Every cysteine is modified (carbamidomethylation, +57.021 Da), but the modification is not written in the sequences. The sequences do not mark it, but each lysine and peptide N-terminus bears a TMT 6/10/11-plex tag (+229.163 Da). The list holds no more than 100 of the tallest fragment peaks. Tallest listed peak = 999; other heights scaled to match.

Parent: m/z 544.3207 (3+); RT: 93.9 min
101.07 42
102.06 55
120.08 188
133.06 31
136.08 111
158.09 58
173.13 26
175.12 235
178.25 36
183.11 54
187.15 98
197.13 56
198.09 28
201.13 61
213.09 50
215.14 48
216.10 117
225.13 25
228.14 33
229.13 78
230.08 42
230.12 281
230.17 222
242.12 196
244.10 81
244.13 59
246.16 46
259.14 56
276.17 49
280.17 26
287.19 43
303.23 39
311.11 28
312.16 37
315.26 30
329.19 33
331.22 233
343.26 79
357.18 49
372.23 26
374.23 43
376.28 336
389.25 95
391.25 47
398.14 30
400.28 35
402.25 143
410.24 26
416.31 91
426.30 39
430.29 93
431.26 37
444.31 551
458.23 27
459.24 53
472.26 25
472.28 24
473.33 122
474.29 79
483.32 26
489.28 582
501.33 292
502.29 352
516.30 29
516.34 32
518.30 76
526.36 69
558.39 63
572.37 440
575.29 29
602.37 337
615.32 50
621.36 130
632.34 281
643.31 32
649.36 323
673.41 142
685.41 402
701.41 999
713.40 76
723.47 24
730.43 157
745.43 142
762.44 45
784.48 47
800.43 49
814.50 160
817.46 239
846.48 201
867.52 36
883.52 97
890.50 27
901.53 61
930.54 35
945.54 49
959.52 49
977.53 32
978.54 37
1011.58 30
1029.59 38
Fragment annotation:
* 175.12 = y1 +R
* 246.16 = y2 +A
* 402.25 = y4 +GV
* 489.28 = y5 +S
* 602.37 = y6 +I
* 730.43 = y7 +Q
* 817.46 = y8 +S
* 930.54 = y9 +L
* 343.26 = b1 +L
* 430.29 = b2 +S
* 501.33 = b3 +A
* 572.37 = b4 +A
* 701.41 = b5 +E
* 814.50 = b6 +L
* 901.53 = b7 +S
* 1029.59 = b8 +Q
* 158.09 = y1-NH3
* 229.13 = y2-NH3
* 472.26 = y5-NH3
* 713.40 = y7-NH3
* 800.43 = y8-NH3
* 483.32 = b3-H2O
* 883.52 = b7-H2O
* 1011.58 = b8-H2O
* 315.26 = a1
* 473.33 = a3
* 673.41 = a5
* 173.13 = internal-LS-CO
* 183.11 = internal-LS-H2O
* 198.09 = internal-SQ-H2O
* 201.13 = internal-LS
* 216.10 = internal-SQ
* 228.14 = internal-GVA
* 230.12 = internal-SAA
* 244.13 = internal-SGV
* 329.19 = internal-LSQ
* 458.23 = internal-ELSQ
* 101.07 = imm(Q)
* 102.06 = imm(E)
* 230.17 = cleaved tag
Proposed peptide: LSAAELSQISGVAR
ID confidence: 0.99
Explained intensity: 50%
Cleavages seen: 12 of 13
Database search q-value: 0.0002
Source protein: Transcriptional regulator, XRE family (Dhaf_4441, B8FVP4)
Taxon: Desulfitobacterium hafniense
Measured neutral mass: 1629.940 Da

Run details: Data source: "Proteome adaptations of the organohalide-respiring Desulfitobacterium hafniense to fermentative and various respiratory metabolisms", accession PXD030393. organism=Desulfitobacterium hafniense DCB-2. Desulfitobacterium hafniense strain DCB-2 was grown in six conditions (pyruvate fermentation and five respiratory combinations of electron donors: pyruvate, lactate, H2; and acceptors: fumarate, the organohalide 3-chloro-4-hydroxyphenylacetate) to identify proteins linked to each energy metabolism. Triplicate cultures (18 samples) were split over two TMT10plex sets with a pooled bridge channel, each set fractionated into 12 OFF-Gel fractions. Sample details: strain: DCB-2; material: cells; extract: OFF-Gel peptide fraction; fraction: 07. The digest was prepared with trypsin. Precursors were fragmented using HCD; instrument: Orbitrap Fusion Lumos.